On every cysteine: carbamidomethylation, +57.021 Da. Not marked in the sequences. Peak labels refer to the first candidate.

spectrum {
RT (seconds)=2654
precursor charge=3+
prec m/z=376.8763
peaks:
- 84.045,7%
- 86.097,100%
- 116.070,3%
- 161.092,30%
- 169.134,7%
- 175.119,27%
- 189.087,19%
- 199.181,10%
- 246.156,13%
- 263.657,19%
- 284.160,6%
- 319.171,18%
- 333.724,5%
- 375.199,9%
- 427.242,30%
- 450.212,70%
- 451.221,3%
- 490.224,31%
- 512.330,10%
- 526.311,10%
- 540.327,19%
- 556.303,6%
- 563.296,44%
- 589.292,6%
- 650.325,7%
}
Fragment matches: y1 +R (175.119), y2 +A (246.156), y3 +E (375.199), y4 +D (490.224), y5 +V (589.292), b4 (427.242), b5 +L (540.327), a5 (512.330), immonium E-H2O (84.045), immonium L/I (86.097)
Putative IDs:
- RAAQLVDEAR: 99%
Formula: C46H81N17O16; Theoretical neutral mass: 1127.6047 Da; Bonds covered: 6 of 9; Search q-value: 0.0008; Taxon: Pseudomonas putida

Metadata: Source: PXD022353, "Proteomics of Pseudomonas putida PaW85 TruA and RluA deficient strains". Sample: Pseudomonas putida KT2440. Protease: trypsin. Data acquired on LTQ Orbitrap XL.